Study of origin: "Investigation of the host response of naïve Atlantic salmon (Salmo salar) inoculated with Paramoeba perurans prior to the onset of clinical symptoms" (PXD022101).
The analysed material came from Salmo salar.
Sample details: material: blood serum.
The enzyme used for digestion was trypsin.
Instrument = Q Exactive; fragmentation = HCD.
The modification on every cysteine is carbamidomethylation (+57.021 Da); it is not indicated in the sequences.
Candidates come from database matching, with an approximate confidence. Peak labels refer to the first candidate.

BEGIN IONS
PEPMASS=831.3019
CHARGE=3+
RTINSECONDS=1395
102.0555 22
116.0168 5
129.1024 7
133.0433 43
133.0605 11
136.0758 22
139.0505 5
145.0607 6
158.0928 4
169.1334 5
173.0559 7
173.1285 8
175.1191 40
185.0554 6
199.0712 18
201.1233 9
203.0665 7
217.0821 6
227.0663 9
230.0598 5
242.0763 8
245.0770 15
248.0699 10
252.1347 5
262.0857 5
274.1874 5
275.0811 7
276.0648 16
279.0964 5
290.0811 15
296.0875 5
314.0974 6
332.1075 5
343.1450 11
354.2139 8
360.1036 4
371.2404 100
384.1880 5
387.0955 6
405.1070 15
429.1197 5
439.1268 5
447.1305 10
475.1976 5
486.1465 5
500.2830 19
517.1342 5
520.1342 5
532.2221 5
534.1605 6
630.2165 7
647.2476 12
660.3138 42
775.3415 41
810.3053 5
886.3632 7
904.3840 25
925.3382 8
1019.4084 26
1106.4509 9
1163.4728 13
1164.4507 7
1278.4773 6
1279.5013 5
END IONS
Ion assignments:
ion	m/z
y1 +R	175.1191
y2 +V	274.1874
y3 +P	371.2404
y4 +E	500.2830
y5 +C	660.3138
y6 +D	775.3415
y7 +E	904.3840
y8 +D	1019.4084
y9 +S	1106.4509
y10 +G	1163.4728
b2 +LS	201.1233
b4 +CN	475.1976
b5 +G	532.2221
b6 +D	647.2476
b7 +Y	810.3053
b8 +D	925.3382
y1-NH3	158.0928
y3-NH3	354.2139
b3-H2O	343.1450
b6-NH3	630.2165
a2	173.1285
internal-GS	145.0607
internal-GD	173.0559
internal-SD-H2O	185.0554
internal-SD	203.0665
internal-ED-CO	217.0821
internal-ED-H2O	227.0663
internal-SC-H2O	230.0598
internal-ED	245.0770
internal-SC	248.0699
internal-CE-CO	262.0857
internal-CN	275.0811
internal-DC	276.0648
internal-DY	279.0964
internal-CE	290.0811
internal-SDE-H2O	314.0974
internal-SDE	332.1075
internal-DED	360.1036
internal-DCE-H2O	387.0955
internal-DCE	405.1070
internal-YDC	439.1268
internal-CNGD	447.1305
internal-DCED	520.1342
E immonium	102.0555
C(cam) immonium	133.0433
Y immonium	136.0758
Peptide call: LSCNGDYDCEDGSDEDCEPVR
Probability correct: 0.99
Modifications: only the fixed ones; Formula: C95H142N28O45S3; Theoretical neutral mass: 2490.8846 Da; Bond coverage: 16 of 20; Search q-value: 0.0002; Organism: Salmo salar; Residues whose order the peaks leave open: L1-S2, C3-N4, C9-D11